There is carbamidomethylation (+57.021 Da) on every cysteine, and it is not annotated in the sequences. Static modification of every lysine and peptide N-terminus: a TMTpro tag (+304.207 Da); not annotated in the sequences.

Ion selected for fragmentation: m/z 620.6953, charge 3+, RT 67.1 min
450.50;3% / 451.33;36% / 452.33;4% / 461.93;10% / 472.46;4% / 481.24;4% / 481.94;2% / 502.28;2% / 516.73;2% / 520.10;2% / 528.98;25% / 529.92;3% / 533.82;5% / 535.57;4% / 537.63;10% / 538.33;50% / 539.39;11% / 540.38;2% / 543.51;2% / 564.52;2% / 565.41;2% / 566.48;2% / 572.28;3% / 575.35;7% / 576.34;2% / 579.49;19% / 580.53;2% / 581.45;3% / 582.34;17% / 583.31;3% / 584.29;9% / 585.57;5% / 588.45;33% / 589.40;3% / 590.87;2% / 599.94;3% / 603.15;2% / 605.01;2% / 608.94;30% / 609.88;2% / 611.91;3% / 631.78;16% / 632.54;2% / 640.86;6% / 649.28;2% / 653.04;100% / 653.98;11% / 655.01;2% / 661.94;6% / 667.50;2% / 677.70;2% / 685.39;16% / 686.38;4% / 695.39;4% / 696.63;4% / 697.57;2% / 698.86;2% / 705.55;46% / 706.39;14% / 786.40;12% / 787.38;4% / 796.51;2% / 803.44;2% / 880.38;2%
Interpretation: GAGELAGTLTFSK
Reliability: 0.99
Mods: only the fixed ones; Elemental formula: C71[13C]14H140N16[15N]4O25; Precursor error: -0.5 ppm; Bond coverage: 4 of 12; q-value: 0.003; Protein: Zinc finger protein 385A (ZNF385A, Q96PM9); Taxon: Homo sapiens; Observed mass: 1859.064 Da
Fragment annotation: [(653.04, "b11-H2O(2+)"), (538.33, "y2"), (705.55, "b12(2+)"), (451.33, "y1"), (588.45, "b10(2+)"), (579.49, "b10-H2O(2+)"), (685.39, "y3"), (786.40, "y4"), (539.39, "y2 isotope"), (537.63, "b9(2+)"), (452.33, "y1 isotope"), (686.38, "y3 isotope"), (787.38, "y4 isotope")]

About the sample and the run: The sample comes from Homo sapiens. Recorded for this sample: material: retina (macular punch inferior to fovea); mixed in multiplex: post-mortem interval 12 h and 18 h, 7 donors; fraction: high pH fraction 31% acetonitrile. Digestion: trypsin. Instrument and fragmentation method: Orbitrap Eclipse, CID. Fragment tolerance: 0.5 m/z.